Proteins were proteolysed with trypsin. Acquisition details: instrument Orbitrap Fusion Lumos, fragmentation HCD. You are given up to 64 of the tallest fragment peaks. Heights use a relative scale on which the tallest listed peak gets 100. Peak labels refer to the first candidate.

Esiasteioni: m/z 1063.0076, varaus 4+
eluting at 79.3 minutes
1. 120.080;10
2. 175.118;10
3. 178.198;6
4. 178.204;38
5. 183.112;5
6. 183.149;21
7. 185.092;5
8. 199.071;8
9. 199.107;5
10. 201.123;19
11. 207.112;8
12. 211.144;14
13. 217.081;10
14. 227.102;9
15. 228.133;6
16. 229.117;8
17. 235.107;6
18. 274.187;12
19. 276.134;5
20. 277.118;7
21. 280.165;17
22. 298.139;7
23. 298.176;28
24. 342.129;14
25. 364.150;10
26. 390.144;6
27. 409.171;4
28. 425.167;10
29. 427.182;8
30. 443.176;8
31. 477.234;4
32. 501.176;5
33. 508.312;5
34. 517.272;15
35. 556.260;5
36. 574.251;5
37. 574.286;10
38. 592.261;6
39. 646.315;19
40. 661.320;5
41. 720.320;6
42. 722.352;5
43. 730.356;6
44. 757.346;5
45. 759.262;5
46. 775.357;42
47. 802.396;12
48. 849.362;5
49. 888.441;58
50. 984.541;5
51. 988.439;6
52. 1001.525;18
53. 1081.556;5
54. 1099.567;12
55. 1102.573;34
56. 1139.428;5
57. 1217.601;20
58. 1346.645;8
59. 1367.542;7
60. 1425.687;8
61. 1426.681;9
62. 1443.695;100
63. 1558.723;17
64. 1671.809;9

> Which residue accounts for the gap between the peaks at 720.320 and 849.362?
The spacing comes out at 129.042. That corresponds to glutamate (E), residue mass 129.043.

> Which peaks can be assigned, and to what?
{"175.118": "y1 +R", "274.187": "y2 +V", "517.272": "y4 +NE", "646.315": "y5 +E", "775.357": "y6 +E", "888.441": "y7 +L", "1001.525": "y8 +L", "1102.573": "y9 +T", "1217.601": "y10 +D", "1346.645": "y11 +E", "1443.695": "y12 +P", "722.352": "y12++", "1558.723": "y13 +D", "1671.809": "y14 +L", "229.117": "b2 +EV", "592.261": "b5 +SEF", "720.320": "b6 +Q", "849.362": "b7 +E", "1367.542": "b12", "757.346": "y6-H2O", "1425.687": "y12-H2O", "298.139": "b3-H2O", "427.182": "b4-H2O", "574.251": "b5-H2O", "201.123": "a2", "183.149": "internal LP-CO", "185.092": "internal SP", "199.071": "internal SE-H2O", "199.107": "internal PE-CO", "207.112": "internal SF-CO", "211.144": "internal LP", "217.081": "internal SE", "227.102": "internal PE", "228.133": "internal IN", "235.107": "internal SF", "276.134": "internal FQ", "277.118": "internal EF", "280.165": "internal PLS-H2O", "298.176": "internal PLS", "342.129": "internal DPE", "364.150": "internal SEF", "390.144": "internal GM[Oxidation]NA", "443.176": "internal PEDT", "477.234": "internal ISFE", "508.312": "internal PLSPI", "556.260": "internal PEDTL", "574.286": "internal PISFE", "120.080": "imm(F)", "1426.681": "y12-H2O 13C"}

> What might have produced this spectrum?
1. EVSEFQEEGM[Oxidation]NAINLPLSPISFELDPEDTLLEENEVR (98%)